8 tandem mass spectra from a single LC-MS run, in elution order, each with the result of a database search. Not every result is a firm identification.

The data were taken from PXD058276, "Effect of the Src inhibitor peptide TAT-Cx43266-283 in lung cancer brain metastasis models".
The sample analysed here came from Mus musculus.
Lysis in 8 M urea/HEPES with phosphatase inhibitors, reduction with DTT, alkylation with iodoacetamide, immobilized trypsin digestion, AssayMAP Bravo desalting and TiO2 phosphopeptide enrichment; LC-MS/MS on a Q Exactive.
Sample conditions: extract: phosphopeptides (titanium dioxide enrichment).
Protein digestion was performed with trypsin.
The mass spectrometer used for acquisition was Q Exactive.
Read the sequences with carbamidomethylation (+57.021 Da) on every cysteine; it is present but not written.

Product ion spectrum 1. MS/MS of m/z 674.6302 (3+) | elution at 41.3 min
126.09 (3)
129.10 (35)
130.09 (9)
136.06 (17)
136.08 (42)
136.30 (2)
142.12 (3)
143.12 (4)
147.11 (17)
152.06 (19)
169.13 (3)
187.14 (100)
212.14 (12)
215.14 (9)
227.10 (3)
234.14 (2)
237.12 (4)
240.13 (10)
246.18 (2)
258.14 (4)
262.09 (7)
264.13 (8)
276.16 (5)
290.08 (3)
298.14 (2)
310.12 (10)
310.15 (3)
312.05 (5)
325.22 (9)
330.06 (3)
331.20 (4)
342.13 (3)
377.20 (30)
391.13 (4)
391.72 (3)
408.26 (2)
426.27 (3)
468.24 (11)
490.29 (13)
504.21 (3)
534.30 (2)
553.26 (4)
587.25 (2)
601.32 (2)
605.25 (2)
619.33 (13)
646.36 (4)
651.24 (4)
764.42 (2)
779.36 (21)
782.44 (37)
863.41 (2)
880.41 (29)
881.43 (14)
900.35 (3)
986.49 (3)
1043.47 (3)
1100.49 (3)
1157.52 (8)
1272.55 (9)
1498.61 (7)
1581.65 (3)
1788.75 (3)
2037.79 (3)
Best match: TIKT[Phospho]PEDGGYTCEITEK
Assignment confidence: 90%
Not ruled out: T[Phospho]IKTPEDGGYTCEITEK, probability 5%
Explained peaks (top candidate): {"187.14": "a2", "136.08": "imm(Y)", "129.10": "y1-H2O", "377.20": "y3", "880.41": "y7", "779.36": "y6", "147.11": "y1", "881.43": "b9-H3PO4", "490.29": "y4", "619.33": "y5", "310.12": "internal KT[Phospho]", "215.14": "b2", "1272.55": "y11", "130.09": "y1-NH3", "325.22": "b3-H2O", "1157.52": "y10", "262.09": "internal TC", "276.16": "y2", "258.14": "y2-H2O", "391.13": "internal TCE", "227.10": "internal PE", "290.08": "internal CE", "426.27": "b4-H3PO4", "1043.47": "y8", "342.13": "internal PED", "1100.49": "y9", "504.21": "internal TCEI", "601.32": "y5-H2O"}

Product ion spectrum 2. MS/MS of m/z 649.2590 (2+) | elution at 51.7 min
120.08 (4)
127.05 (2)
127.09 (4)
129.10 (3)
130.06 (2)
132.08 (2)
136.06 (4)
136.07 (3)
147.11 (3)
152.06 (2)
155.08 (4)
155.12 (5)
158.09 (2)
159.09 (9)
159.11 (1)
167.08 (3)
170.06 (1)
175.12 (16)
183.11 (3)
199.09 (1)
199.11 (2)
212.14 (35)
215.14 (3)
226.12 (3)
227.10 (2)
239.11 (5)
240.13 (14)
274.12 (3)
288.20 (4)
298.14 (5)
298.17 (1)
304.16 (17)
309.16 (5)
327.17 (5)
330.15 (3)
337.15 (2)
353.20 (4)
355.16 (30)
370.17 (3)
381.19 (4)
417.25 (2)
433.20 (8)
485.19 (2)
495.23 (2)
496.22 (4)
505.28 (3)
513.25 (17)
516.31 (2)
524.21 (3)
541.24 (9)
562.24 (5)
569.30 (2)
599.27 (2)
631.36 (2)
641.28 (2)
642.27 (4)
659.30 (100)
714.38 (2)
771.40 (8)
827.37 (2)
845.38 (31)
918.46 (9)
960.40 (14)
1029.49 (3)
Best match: GS[Phospho]LDWPEEER
Assignment confidence: 99%
Explained peaks: {"659.30": "y5", "845.38": "y6", "355.16": "b4-H3PO4", "304.16": "y2", "175.12": "y1", "960.40": "y7", "240.13": "b3-H3PO4", "541.24": "b5-H3PO4", "159.09": "imm(W)", "433.20": "y3", "562.24": "y4", "642.27": "y5-NH3", "330.15": "y5²⁺", "827.37": "y6-H2O", "199.11": "internal PE-CO", "158.09": "y1-NH3", "485.19": "internal PEEE", "641.28": "y5-H2O", "227.10": "internal PE", "127.05": "b2-H3PO4"}

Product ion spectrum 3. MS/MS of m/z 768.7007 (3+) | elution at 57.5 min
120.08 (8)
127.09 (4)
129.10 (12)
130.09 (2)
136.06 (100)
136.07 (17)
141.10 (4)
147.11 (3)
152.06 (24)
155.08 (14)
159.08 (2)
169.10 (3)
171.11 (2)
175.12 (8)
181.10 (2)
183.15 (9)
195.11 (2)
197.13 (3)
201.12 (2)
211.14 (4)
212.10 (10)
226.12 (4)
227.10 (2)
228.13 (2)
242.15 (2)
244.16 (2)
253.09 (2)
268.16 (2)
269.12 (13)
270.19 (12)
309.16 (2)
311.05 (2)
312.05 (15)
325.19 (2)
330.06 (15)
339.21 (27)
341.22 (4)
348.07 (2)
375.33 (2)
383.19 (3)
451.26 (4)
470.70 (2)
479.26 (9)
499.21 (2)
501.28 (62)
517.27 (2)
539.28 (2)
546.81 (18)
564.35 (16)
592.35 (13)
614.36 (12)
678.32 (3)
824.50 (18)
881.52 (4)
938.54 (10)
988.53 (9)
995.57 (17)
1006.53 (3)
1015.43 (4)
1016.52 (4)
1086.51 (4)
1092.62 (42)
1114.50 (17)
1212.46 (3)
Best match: RLS[Phospho]PPGGSGS[Phospho]GVPGGGPLLPTAGR
Assignment confidence: 60%
Not ruled out: RLS[Phospho]PPGGS[Phospho]GSGVPGGGPLLPTAGR, probability 25%; anything else, probability 15%
Explained peaks (top candidate): {"501.28": "y5", "1092.62": "y12", "339.21": "b3-H3PO4", "824.50": "y8", "546.81": "y12²⁺", "1114.50": "b12-H3PO4", "995.57": "y11", "155.08": "internal PG", "269.12": "internal PGGG", "614.36": "y6", "270.19": "b2", "212.10": "internal PGG", "938.54": "y10", "183.15": "internal PL-CO", "479.26": "internal PGGGPL", "175.12": "y1", "211.14": "internal PL", "881.52": "y9", "1015.43": "b11-H3PO4", "127.09": "b2-NH3²⁺", "197.13": "internal VP", "1212.46": "b12", "325.19": "internal GGPL", "195.11": "internal PP", "268.16": "internal GPL", "309.16": "internal PPGG"}

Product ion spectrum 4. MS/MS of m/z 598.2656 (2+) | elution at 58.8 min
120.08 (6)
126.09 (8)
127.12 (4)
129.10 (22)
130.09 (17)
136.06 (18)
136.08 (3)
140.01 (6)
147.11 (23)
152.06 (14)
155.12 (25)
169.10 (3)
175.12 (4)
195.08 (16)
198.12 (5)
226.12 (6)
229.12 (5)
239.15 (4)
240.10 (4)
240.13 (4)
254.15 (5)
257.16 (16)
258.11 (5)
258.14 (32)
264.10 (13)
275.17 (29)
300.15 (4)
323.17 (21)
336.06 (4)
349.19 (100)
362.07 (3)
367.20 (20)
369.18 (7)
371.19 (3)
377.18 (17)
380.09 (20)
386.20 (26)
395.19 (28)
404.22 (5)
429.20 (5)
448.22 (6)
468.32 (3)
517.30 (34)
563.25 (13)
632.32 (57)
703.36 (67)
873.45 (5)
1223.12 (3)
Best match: [Gln->pyro-Glu]-QT[Phospho]SLADLEQK
Assignment confidence: 75%
Not ruled out: [Gln->pyro-Glu]-QTS[Phospho]LADLEQK, probability 25%
Explained peaks (top candidate): {"703.36": "y6", "632.32": "y5", "517.30": "y4", "258.14": "y2-NH3", "275.17": "y2", "395.19": "b4-H3PO4", "386.20": "y3-H2O", "147.11": "y1", "129.10": "y1-H2O", "380.09": "b3", "130.09": "y1-NH3", "195.08": "b2-H3PO4", "257.16": "y2-H2O", "429.20": "internal ADLE", "404.22": "y3", "229.12": "internal DL", "258.11": "internal EQ", "240.10": "internal EQ-H2O", "300.15": "internal LAD", "362.07": "b3-H2O", "371.19": "internal LEQ"}

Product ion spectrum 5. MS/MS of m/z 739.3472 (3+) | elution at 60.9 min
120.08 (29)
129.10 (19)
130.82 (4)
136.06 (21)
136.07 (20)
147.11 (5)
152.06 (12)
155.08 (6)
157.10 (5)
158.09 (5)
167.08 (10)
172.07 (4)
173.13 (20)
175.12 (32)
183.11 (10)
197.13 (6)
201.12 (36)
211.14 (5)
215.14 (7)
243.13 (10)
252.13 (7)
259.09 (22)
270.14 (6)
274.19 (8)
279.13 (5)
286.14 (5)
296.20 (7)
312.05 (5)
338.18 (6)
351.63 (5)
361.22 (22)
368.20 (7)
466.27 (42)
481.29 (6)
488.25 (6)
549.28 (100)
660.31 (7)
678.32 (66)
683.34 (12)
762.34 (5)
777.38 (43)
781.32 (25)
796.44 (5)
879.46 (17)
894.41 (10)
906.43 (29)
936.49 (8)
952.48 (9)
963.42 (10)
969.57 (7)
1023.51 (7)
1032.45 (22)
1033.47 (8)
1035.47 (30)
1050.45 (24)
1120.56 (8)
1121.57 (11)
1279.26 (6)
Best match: ARAS[Phospho]LSDLSSLEEVEGMSVR
Assignment confidence: 90%
Not ruled out: ARASLS[Phospho]DLSSLEEVEGMSVR, probability 10%
Explained peaks (top candidate): {"549.28": "y5", "678.32": "y6", "777.38": "y7", "201.12": "internal LS", "175.12": "y1", "1035.47": "y9", "906.43": "y8", "781.32": "b7", "1050.45": "b10-H2O", "361.22": "y3", "259.09": "internal EE", "173.13": "internal LS-CO", "683.34": "b7-H3PO4", "963.42": "b9-H2O", "243.13": "internal LE", "183.11": "internal LS-H2O", "894.41": "b8", "274.19": "y2", "368.20": "b4-H3PO4", "660.31": "y6-H2O", "215.14": "internal LE-CO", "481.29": "b5-H3PO4", "158.09": "y1-NH3", "286.14": "internal VEG"}

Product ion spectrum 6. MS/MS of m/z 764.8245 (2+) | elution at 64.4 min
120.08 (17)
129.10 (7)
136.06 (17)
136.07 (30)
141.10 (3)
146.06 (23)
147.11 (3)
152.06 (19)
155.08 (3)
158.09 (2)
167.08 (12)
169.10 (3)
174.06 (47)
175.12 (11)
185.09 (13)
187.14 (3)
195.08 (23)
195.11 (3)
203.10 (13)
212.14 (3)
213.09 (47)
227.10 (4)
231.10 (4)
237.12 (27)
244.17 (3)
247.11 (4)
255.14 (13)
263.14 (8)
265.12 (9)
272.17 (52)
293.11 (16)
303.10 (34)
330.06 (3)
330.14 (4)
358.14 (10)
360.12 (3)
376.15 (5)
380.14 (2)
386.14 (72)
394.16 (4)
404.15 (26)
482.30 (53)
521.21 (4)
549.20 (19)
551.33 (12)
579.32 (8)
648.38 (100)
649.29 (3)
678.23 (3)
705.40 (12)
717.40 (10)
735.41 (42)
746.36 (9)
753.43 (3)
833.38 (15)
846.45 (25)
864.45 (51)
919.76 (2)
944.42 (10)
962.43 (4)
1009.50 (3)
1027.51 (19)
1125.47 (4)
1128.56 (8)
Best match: [Acetyl]-METYESPS[Phospho]PLPR
Assignment confidence: 99%
Explained peaks: {"648.38": "y6-H3PO4", "386.14": "b3-H2O", "482.30": "y4", "272.17": "y2", "864.45": "y8-H3PO4", "174.06": "b1", "213.09": "internal ET-H2O", "735.41": "y7-H3PO4", "303.10": "b2", "136.07": "imm(Y)", "237.12": "internal TY-CO", "404.15": "b3", "146.06": "a1", "1027.51": "y9-H3PO4", "549.20": "b4-H2O", "293.11": "internal YE", "833.38": "y7", "185.09": "internal SP", "255.14": "y2-NH3", "203.10": "internal ET-CO", "167.08": "internal SP-H2O", "551.33": "y5-H3PO4", "175.12": "y1", "944.42": "y8-H2O", "265.12": "internal TY", "746.36": "y6", "1128.56": "y10-H3PO4", "376.15": "a3", "247.11": "internal TY-H2O", "231.10": "internal ET", "962.43": "y8", "394.16": "internal ETY", "158.09": "y1-NH3"}

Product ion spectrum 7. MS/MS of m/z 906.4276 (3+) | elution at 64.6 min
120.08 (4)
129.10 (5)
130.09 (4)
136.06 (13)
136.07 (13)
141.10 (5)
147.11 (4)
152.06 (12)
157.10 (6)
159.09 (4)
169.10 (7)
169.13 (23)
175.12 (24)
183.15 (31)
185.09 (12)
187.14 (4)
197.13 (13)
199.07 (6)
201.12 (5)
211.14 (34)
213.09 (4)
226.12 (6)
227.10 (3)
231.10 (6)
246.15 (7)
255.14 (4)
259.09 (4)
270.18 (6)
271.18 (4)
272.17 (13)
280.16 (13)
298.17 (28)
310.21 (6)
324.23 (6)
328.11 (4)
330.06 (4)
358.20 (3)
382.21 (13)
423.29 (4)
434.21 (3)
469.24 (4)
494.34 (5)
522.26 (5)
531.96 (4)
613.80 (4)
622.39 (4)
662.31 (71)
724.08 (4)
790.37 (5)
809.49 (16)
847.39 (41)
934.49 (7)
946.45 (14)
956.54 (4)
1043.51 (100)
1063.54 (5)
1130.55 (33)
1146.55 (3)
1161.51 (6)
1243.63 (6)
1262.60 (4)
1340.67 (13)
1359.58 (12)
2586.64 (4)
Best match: IPIVAQNS[Phospho]EEESPLSPVGQPMGMAR
Assignment confidence: 95%
Explained peaks: {"1043.51": "y10", "662.31": "y6", "847.39": "y8", "211.14": "b2", "1130.55": "y11", "183.15": "a2", "298.17": "internal SPL", "175.12": "y1", "169.13": "internal PV-CO", "946.45": "y9", "382.21": "internal PVGQ", "197.13": "internal PV", "1340.67": "y13", "280.16": "internal SPL-H2O", "185.09": "internal SP", "1359.58": "b12-H2O", "934.49": "b9-H3PO4", "246.15": "y2", "1243.63": "y12", "324.23": "b3", "1161.51": "b10", "157.10": "internal VG", "226.12": "internal QP", "310.21": "internal PIV", "231.10": "internal EE-CO", "790.37": "y7", "129.10": "internal VG-CO", "1063.54": "b10-H3PO4", "201.12": "internal LS", "494.34": "b5", "522.26": "y10²⁺", "423.29": "b4", "622.39": "b6", "613.80": "y12-NH3²⁺", "259.09": "internal EE", "434.21": "y4"}

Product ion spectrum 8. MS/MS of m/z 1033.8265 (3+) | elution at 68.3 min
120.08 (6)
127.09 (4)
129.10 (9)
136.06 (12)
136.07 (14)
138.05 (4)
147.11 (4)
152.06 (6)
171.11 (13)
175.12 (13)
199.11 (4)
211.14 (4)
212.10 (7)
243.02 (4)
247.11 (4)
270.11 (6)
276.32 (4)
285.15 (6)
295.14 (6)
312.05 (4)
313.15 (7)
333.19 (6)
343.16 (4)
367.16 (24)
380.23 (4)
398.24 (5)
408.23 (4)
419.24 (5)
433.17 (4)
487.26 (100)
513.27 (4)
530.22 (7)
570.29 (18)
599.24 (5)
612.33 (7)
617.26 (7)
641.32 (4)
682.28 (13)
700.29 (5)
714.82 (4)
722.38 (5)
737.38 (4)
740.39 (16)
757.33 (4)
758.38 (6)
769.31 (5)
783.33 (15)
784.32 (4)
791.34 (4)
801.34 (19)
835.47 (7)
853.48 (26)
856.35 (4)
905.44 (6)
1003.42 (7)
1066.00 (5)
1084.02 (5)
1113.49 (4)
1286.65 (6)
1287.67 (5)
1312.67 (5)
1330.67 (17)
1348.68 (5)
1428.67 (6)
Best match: VALGDGVQLPPGDYSTTPGGTLFSTT[Phospho]PGGTR
Assignment confidence: 85%
Not ruled out: anything else, probability 15%
Explained peaks: {"487.26": "y5", "853.48": "b9", "367.16": "internal PPGD", "570.29": "y6-H3PO4", "1330.67": "y14-H3PO4", "740.39": "b8", "136.07": "imm(Y)", "171.11": "b2", "175.12": "y1", "617.26": "internal PPGDYS", "835.47": "b9-H2O", "212.10": "internal PGG", "612.33": "b7", "1003.42": "y9", "530.22": "internal PPGDY", "313.15": "internal TPGG", "758.38": "y8-H3PO4", "120.08": "imm(F)", "905.44": "y9-H3PO4", "333.19": "y3", "270.11": "internal PGD", "285.15": "internal GVQ", "398.24": "internal GVQL", "722.38": "b8-H2O", "856.35": "y8", "513.27": "b6", "343.16": "internal LGDG", "714.82": "y14²⁺", "199.11": "internal TP", "433.17": "internal PGDY", "211.14": "internal LP"}